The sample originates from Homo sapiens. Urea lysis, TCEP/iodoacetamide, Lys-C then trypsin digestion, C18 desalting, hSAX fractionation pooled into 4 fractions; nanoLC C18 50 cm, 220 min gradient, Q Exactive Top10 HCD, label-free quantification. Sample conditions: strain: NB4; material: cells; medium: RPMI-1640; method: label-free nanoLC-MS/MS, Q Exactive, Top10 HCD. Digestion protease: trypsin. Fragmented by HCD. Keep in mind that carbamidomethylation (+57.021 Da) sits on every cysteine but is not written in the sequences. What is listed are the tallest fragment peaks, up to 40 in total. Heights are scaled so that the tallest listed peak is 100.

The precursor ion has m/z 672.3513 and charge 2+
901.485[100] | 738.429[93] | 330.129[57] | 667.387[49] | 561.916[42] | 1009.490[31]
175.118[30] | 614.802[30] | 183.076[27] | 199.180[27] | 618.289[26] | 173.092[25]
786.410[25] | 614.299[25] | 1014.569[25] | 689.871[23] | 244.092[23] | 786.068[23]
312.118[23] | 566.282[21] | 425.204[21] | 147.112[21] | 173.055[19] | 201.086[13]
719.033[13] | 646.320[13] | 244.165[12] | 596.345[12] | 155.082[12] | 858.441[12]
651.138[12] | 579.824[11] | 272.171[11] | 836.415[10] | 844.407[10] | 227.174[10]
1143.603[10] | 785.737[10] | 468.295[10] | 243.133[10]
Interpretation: EAQ[Deamidated]LYAAQAHLK
Reliability: 0.99
Calculated mass: 1342.6881 Da | Precursor error: -0.1 ppm | Intensity explained: 51% | Protein match: Nuclear autoantigenic sperm protein (NASP, P49321) | Position in protein: 536-547 | Measured neutral mass: 1342.688 Da | Order not fixed by the main ion series: E1-A2, A9-L11
Matched peaks:
* 147.112 = y1
* 468.295 = y4
* 596.345 = y5
* 667.387 = y6
* 738.429 = y7
* 901.485 = y8
* 1014.569 = y9
* 1143.603 = y10
* 201.086 = b2
* 330.129 = b3
* 183.076 = b2-H2O
* 312.118 = b3-H2O
* 425.204 = b4-H2O
* 173.092 = a2
* 243.133 = internal-Q[Deamidated]L